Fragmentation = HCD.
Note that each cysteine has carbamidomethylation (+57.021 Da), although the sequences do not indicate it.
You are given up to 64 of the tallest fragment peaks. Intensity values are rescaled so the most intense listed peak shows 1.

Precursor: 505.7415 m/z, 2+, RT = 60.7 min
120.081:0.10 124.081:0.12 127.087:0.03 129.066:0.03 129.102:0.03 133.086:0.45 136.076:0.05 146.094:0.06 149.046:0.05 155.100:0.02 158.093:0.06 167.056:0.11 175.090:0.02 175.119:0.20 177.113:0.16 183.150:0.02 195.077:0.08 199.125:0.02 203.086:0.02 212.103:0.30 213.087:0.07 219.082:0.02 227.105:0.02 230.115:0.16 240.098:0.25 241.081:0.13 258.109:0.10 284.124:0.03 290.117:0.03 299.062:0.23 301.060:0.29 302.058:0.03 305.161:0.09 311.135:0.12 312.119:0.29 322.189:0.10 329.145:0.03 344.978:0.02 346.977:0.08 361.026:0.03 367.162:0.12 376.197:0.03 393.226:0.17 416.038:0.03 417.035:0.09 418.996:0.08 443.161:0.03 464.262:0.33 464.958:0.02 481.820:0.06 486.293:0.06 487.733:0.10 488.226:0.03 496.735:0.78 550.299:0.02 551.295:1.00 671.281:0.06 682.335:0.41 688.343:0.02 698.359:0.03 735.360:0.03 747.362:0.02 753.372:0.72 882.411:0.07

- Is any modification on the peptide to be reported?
  Nope.

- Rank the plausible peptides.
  {"QEAMSAAFR": "99%"}

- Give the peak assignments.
  120.081 → imm F
158.093 → y(1)-NH3
175.090 → internal AM-CO
175.119 → y(1)
203.086 → internal AM
219.082 → internal MS
230.115 → a(2)
240.098 → b(2)-H2O
241.081 → b(2)-NH3
258.109 → b(2)
290.117 → internal AMS
305.161 → y(2)-NH3
311.135 → b(3)-H2O
312.119 → b(3)-NH3
322.189 → y(2)
329.145 → b(3)
376.197 → y(3)-NH3
393.226 → y(3)
443.161 → b(4)-NH3
464.262 → y(4)
496.735 → prec-H2O++
551.295 → y(5)
671.281 → b(7)-H2O
682.335 → y(6)
735.360 → y(7)-H2O
753.372 → y(7)
882.411 → y(8)

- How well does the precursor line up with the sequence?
  The theoretical value, m/z 505.7398, yields a relative error of +3.3 ppm.

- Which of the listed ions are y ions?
  y1, y2, y3, y4, y5, y6, y7 and y8.

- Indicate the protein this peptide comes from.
  Hsp70-binding protein 1 (HSPBP1, Q9NZL4), residues 76 to 84.

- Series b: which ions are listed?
  b2 and b3.